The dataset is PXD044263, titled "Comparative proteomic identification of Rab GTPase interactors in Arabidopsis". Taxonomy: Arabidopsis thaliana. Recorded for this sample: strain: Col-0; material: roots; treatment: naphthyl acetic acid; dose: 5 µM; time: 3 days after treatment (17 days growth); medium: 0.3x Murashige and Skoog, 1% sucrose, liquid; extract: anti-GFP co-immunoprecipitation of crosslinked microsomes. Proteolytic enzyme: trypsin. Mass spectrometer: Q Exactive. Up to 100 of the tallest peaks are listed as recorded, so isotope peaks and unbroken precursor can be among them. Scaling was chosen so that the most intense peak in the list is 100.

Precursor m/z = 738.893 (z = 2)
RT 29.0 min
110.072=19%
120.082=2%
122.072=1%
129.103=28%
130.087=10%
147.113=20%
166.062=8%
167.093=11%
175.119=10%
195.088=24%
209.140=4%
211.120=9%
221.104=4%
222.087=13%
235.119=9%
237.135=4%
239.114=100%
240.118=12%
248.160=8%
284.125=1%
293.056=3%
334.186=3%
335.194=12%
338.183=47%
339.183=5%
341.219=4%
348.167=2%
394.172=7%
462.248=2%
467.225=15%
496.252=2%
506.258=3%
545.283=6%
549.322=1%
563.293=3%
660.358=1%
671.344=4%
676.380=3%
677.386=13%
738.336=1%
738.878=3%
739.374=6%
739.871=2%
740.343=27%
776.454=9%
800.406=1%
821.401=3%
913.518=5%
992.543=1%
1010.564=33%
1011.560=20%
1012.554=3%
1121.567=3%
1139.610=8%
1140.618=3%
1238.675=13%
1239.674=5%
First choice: THVEPHVQTLSTK (99%)
PTMs: none | Molecular formula: C64H105N19O21 | Calculated monoisotopic mass: 1475.7732 Da | Matched intensity: 74% | Bond coverage: 10 of 12 | Precursor neutral mass: 1475.771 Da | Order taken from the database: T1-H2, T9-L10
Peak labels: 110.072 [H immonium]; 129.103 [y(1)-H2O]; 130.087 [y(1)-NH3]; 147.113 [y(1)]; 209.140 [HV-CO internal]; 211.120 [a(2)]; 221.104 [b(2)-H2O]; 235.119 [PH internal]; 237.135 [HV internal]; 239.114 [b(2)]; 240.118 [b(2)+i]; 248.160 [y(2)]; 334.186 [PHV internal]; 335.194 [y(3)]; 338.183 [b(3)]; 339.183 [b(3)+i]; 462.248 [PHVQ internal]; 467.225 [b(4)]; 506.258 [b(9)-H2O^2]; 549.322 [y(5)]; 563.293 [b(10)-NH3^2]; 660.358 [y(6)-NH3]; 676.380 [PHVQTL internal]; 677.386 [y(6)]; 776.454 [y(7)]; 800.406 [b(7)]; 913.518 [y(8)]; 992.543 [y(9)-H2O]; 1010.564 [y(9)]; 1011.560 [y(9)+i]; 1139.610 [y(10)]; 1140.618 [y(10)+i]; 1238.675 [y(11)]; 1239.674 [y(11)+i]